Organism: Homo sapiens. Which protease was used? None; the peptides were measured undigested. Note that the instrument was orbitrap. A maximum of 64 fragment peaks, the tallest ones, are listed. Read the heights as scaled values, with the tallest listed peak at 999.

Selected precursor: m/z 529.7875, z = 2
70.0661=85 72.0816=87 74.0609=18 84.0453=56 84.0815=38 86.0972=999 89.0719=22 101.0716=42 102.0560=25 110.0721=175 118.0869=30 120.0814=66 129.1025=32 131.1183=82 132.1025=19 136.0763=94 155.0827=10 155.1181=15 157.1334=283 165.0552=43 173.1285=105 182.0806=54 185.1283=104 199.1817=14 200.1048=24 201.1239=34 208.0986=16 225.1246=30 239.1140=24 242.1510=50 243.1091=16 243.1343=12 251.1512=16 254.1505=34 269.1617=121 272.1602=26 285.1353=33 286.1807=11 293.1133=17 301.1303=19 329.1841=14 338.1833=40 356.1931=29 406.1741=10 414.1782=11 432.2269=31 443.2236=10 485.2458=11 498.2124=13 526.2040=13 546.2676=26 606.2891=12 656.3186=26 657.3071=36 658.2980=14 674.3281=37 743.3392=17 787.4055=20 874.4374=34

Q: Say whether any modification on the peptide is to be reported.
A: No, there is none to report.

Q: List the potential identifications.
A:
- ALSIQNYHL: 99%

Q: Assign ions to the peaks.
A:
m/z 132.1025: y1
m/z 269.1617: y2
m/z 432.2269: y3
m/z 546.2676: y4
m/z 674.3281: y5
m/z 787.4055: y6
m/z 874.4374: y7
m/z 185.1283: b2
m/z 272.1602: b3
m/z 251.1512: y2-H2O
m/z 657.3071: y5-NH3
m/z 254.1505: b3-H2O
m/z 157.1334: a2
m/z 173.1285: int. LS-CO
m/z 201.1239: int. LS
m/z 242.1510: int. IQ
m/z 243.1091: int. QN
m/z 301.1303: int. YH
m/z 329.1841: int. SIQ
m/z 356.1931: int. IQN
m/z 406.1741: int. QNY
m/z 443.2236: int. SIQN
m/z 84.0453: immonium Q-NH3
m/z 86.0972: immonium L/I
m/z 101.0716: immonium Q
m/z 110.0721: immonium H
m/z 136.0763: immonium Y

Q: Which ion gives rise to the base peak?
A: m/z 86.0972 is immonium L/I: the immonium ion of leucine or isoleucine.

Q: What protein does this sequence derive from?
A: Spectrin beta chain, non-erythrocytic 1 (SPTBN1, Q01082), residues 954 to 962; it is shared, with other genes numbering 1.